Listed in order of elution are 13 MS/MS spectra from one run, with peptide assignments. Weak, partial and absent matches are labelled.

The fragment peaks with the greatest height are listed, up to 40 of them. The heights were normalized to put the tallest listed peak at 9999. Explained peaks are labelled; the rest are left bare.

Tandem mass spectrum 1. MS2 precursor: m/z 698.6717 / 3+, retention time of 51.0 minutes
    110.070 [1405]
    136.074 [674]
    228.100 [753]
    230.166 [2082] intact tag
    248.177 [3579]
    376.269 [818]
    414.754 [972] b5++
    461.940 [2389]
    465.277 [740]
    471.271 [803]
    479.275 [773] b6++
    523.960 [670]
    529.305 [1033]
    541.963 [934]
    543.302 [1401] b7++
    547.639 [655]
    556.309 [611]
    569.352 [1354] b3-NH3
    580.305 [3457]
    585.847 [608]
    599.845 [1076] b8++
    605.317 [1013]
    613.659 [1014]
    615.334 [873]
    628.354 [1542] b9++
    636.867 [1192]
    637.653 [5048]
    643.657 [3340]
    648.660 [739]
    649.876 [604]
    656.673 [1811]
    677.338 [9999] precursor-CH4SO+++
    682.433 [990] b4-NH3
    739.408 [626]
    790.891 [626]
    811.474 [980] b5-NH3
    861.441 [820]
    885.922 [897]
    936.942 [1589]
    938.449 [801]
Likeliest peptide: [TMT6plex]-ISRLEEQLGRM[Oxidation]EN[Deamidated]GDT
Estimated confidence: 55%

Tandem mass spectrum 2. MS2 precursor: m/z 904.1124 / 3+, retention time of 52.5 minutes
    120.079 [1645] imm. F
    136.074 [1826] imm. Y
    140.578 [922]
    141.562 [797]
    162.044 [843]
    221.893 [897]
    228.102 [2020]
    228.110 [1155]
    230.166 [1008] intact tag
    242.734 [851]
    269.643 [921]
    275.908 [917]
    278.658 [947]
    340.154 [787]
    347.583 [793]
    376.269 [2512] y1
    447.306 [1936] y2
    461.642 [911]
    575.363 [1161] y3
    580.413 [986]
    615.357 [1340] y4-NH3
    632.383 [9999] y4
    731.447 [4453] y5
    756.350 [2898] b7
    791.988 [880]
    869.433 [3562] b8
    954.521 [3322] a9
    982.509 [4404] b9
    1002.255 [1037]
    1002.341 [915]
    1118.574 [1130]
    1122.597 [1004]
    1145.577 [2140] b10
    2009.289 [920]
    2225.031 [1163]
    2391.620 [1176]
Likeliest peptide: TSRPENAIIYSNNEDFQVGQAK[TMT6plex]
Estimated confidence: 90%
Backbone bonds with an ion: 9 of 21
Protein: Transketolase (Tkt, P40142)
Protein positions: 472-493

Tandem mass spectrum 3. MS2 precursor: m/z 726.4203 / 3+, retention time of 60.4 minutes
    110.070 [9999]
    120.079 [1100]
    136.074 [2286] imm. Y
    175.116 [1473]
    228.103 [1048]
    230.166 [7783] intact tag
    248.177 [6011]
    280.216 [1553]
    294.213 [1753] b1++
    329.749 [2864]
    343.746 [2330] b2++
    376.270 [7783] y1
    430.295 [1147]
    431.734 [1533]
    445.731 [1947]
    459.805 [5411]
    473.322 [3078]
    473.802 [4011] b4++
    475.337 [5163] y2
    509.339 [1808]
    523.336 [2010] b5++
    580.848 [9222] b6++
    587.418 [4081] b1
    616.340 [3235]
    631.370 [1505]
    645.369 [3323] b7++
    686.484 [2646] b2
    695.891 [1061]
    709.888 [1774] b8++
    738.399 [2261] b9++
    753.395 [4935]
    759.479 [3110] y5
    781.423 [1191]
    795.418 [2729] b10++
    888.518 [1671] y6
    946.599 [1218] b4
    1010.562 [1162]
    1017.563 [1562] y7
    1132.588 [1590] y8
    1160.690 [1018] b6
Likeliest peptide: [TMT6plex]-K[TMT6plex]VPYVDEEGNLVK[TMT6plex]
Estimated confidence: 99%
Backbone bonds with an ion: 11 of 12
Protein: UDP-N-acetylhexosamine pyrophosphorylase-like protein 1 (Uap1l1, Q3TW96)
Protein positions: 360-372

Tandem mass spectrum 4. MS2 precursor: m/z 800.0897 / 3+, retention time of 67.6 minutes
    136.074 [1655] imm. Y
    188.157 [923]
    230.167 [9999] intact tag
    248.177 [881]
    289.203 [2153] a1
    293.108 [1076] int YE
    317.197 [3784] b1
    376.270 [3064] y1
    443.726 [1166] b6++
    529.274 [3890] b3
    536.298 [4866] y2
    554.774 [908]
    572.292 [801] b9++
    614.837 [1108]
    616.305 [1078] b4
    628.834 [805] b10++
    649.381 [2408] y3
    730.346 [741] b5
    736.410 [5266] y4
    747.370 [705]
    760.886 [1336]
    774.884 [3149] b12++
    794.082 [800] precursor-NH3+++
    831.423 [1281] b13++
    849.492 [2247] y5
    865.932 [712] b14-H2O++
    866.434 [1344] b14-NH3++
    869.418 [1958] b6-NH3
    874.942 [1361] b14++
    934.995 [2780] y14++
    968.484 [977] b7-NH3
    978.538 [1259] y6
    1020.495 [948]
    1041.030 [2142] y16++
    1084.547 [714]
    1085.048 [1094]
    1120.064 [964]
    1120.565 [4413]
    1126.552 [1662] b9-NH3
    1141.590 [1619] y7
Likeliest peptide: [TMT6plex]-SPDSNRVTGIYELSLC[Carbamidomethyl]K[TMT6plex] at M+1
Estimated confidence: 99%
Backbone bonds with an ion: 13 of 16
Protein: Kinesin-like protein KIF1B (Kif1b, Q60575)
Protein positions: 1432-1448

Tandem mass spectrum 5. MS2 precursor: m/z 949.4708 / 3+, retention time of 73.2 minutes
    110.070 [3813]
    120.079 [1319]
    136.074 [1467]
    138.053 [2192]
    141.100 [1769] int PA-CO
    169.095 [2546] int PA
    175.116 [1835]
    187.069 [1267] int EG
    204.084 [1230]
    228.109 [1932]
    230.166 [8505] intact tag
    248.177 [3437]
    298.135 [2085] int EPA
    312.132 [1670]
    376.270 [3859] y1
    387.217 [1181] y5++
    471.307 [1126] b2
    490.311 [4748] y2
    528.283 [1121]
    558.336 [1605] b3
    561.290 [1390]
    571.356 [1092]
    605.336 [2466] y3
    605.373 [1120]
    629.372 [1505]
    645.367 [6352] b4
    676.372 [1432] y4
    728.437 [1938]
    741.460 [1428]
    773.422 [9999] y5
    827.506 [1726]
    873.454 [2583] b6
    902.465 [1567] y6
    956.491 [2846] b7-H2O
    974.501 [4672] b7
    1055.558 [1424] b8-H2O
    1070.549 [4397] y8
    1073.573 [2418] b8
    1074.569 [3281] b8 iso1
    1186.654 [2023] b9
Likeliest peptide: [TMT6plex]-IQSSPMTVISEGEGEPAEPADNK[TMT6plex] at M+2
Estimated confidence: 99%
Backbone bonds with an ion: 14 of 22
Protein: NHS-like protein 1 (Nhsl1, Q8CAF4)
Protein positions: 1508-1530

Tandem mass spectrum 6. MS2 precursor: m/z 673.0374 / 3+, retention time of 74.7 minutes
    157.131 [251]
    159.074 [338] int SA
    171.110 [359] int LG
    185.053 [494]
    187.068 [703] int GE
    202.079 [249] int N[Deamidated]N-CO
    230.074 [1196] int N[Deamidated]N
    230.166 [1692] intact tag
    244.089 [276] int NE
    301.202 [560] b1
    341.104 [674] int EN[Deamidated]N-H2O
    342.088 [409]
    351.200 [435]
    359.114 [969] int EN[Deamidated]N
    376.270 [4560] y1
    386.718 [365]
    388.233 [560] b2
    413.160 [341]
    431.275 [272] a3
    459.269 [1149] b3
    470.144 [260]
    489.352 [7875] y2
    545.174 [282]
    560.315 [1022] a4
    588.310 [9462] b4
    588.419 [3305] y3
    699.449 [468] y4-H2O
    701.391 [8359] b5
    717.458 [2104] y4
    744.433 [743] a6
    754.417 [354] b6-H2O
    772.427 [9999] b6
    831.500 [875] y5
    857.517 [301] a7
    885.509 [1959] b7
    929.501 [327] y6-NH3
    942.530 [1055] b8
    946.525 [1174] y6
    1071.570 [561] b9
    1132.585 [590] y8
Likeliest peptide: [TMT6plex]-ASAELALGEN[Deamidated]NEVLK[TMT6plex]
Estimated confidence: 80%
Lower-ranked matches: [TMT6plex]-ASAELALGENN[Deamidated]EVLK[TMT6plex] [20%]
Same sequence; the site is what is uncertain.
Protein: Aspartate aminotransferase, mitochondrial (Got2, P05202)
Protein positions: 108-122

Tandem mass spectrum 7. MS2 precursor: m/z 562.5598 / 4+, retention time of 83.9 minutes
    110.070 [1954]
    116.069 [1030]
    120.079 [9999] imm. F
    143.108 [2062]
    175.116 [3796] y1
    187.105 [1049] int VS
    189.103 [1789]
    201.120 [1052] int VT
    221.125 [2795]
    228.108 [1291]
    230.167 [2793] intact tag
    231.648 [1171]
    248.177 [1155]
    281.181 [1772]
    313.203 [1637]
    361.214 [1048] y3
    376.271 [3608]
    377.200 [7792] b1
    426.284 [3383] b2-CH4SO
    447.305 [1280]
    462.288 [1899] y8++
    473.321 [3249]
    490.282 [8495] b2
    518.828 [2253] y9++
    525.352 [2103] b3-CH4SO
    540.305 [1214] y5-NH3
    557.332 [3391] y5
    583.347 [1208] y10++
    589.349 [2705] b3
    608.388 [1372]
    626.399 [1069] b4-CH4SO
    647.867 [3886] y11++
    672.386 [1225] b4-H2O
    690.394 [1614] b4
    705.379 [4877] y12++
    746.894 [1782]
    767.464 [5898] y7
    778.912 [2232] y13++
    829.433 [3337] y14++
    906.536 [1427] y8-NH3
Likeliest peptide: [TMT6plex]-M[Oxidation]LVTFDEELRPLPVSVR at M+1
Estimated confidence: 99%
Backbone bonds with an ion: 13 of 16
Protein: 26S proteasome non-ATPase regulatory subunit 2 (Psmd2, Q8VDM4)
Protein positions: 829-845

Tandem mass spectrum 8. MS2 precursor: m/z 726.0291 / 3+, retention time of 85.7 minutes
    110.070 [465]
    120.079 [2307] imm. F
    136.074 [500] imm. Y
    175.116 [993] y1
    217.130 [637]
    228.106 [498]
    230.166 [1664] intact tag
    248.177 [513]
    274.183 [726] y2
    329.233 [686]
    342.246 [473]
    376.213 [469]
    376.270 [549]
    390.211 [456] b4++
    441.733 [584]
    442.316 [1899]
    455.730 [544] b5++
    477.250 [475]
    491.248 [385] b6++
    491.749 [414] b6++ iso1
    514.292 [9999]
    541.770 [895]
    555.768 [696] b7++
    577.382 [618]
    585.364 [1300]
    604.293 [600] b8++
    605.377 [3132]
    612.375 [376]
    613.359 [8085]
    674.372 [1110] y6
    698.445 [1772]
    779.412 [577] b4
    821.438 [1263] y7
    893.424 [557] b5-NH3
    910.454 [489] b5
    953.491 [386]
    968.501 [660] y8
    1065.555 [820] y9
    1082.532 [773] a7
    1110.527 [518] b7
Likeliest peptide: [TMT6plex]-RYTEMAEPFFSLAEVR at M+1
Estimated confidence: 99%
Backbone bonds with an ion: 9 of 15
Protein: Myogenesis-regulating glycosidase (Myorg, Q69ZQ1)
Protein positions: 488-503

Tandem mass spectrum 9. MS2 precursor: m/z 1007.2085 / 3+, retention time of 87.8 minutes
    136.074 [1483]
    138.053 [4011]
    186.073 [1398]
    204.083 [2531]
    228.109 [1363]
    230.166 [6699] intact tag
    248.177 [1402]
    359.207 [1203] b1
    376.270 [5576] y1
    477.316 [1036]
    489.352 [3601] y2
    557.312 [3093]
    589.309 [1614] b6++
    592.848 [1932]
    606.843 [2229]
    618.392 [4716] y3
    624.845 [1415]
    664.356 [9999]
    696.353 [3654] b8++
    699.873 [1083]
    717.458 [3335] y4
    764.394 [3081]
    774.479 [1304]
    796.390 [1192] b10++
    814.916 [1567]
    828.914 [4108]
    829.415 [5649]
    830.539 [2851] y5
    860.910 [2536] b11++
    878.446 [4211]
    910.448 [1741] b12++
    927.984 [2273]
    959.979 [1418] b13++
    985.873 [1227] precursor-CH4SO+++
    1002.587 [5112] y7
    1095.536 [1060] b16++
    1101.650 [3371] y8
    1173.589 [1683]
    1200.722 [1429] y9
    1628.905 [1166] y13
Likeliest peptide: [TMT6plex]-EGEK[TMT6plex]M[Oxidation]QVN[Deamidated]AEEVVVGDLVEIK[TMT6plex]
Estimated confidence: 95%
Backbone bonds with an ion: 13 of 20
Protein: Sodium/potassium-transporting ATPase subunit alpha-3 (Atp1a3, Q6PIC6)
Protein positions: 164-184

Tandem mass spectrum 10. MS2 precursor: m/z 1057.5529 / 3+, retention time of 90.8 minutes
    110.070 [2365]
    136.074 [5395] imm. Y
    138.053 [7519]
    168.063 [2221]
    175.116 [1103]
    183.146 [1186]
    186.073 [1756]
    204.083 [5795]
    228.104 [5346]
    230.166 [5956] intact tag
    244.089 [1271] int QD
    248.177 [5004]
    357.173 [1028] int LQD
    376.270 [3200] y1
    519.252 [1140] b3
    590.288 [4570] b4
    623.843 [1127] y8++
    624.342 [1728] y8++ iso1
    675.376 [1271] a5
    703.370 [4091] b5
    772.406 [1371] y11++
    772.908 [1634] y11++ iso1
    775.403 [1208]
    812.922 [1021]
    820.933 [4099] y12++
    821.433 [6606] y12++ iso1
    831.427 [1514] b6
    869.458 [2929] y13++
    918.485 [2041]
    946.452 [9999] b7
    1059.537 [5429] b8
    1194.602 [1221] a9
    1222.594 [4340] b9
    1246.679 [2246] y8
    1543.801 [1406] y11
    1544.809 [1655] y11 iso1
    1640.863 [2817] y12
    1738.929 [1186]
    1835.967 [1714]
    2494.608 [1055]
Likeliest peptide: [TMT6plex]-DSSALQDLYIPPPPAEPYIPRDEK[TMT6plex] at M+1
Estimated confidence: 99%
Backbone bonds with an ion: 12 of 23
Protein: Connector enhancer of kinase suppressor of ras 2 (Cnksr2, Q80YA9)
Protein positions: 344-367

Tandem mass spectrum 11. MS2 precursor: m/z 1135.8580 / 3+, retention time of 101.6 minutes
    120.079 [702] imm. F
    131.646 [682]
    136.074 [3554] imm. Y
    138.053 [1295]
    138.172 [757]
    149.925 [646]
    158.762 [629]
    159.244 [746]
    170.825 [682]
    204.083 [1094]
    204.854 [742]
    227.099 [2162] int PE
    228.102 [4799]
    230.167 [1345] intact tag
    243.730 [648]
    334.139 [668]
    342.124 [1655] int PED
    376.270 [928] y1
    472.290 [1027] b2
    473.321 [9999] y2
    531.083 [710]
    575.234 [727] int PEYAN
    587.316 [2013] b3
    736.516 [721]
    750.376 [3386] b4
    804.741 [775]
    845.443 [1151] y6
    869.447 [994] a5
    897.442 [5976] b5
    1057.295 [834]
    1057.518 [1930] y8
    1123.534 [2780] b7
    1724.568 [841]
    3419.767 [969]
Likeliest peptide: [TMT6plex]-IEDYFPEYANYTVPEDATPDAGEDPK[TMT6plex] at M+1
Estimated confidence: 75%
Lower-ranked matches: [TMT6plex]-IEDYFPEYAN[Deamidated]YTVPEDATPDAGEDPK[TMT6plex] [15%]
The 1 Da shift has two readings: isotope or deamidation.
Protein: Guanine nucleotide-binding protein G(olf) subunit alpha (Gnal, Q8CGK7)
Protein positions: 295-320

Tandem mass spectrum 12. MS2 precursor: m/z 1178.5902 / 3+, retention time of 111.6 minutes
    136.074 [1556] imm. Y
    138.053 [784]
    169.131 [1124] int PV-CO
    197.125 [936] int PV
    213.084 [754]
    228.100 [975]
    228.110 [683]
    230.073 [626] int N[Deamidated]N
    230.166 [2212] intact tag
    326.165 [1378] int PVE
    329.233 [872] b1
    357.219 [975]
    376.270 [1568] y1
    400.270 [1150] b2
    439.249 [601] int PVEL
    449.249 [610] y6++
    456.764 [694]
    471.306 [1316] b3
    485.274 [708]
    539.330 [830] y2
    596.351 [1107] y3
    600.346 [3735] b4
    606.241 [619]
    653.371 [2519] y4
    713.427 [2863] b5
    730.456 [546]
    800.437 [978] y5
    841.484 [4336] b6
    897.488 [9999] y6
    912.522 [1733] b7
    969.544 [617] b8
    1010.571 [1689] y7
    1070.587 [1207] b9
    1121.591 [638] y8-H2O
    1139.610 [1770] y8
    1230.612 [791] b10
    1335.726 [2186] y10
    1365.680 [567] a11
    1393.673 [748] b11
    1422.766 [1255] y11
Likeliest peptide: [TMT6plex]-VAAELQAGTC[Carbamidomethyl]YIN[Deamidated]NYNVSPVELPFGGYK[TMT6plex]
Estimated confidence: 30%
Lower-ranked matches: [TMT6plex]-VAAELQAGTC[Carbamidomethyl]YINN[Deamidated]YNVSPVELPFGGYK[TMT6plex] [30%]; [TMT6plex]-VAAELQAGTC[Carbamidomethyl]YINNYN[Deamidated]VSPVELPFGGYK[TMT6plex] [20%]; [TMT6plex]-VAAELQAGTC[Carbamidomethyl]YINNYNVSPVELPFGGYK[TMT6plex] at M+1 [5%]
The 1 Da shift has two readings: isotope or deamidation.
Protein: 4-trimethylaminobutyraldehyde dehydrogenase (Aldh9a1, Q9JLJ2)
Protein positions: 434-461

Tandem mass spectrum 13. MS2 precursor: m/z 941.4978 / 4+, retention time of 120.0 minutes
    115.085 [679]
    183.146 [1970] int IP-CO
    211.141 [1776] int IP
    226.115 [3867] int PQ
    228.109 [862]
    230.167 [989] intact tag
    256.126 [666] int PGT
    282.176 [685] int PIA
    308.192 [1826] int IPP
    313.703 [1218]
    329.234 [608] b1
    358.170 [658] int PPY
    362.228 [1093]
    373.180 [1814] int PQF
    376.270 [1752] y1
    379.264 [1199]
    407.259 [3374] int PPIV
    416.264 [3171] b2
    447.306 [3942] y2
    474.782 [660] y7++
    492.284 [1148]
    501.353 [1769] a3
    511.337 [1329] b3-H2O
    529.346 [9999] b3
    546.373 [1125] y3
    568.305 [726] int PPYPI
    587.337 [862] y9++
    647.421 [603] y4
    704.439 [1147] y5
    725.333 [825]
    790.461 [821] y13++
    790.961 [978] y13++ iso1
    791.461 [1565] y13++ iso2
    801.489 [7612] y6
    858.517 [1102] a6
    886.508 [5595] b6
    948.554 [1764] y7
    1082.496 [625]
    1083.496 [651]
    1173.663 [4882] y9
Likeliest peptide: [TMT6plex]-VSIPPYPIAGGVDDLDEDTPPIVPQFPGTVAK[TMT6plex]
Estimated confidence: 90%
Backbone bonds with an ion: 13 of 31
Protein: Stromal interaction molecule 2 (Stim2, P83093)
Protein positions: 470-501

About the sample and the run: Organism of origin: Mus musculus. The study tests whether sitagliptin, an antidiabetic drug, reduces L-dopa-induced dyskinesia in a mouse model of Parkinson's disease made by unilateral 6-OHDA lesion. Lesioned mice received L-dopa with vehicle or with sitagliptin for 11 days, and striatal proteomes were compared by TMT 11-plex labelling with high-pH fractionation. The digestion used trypsin. The mass spectrometer used was Orbitrap Exploris 240, with HCD as the fragmentation method.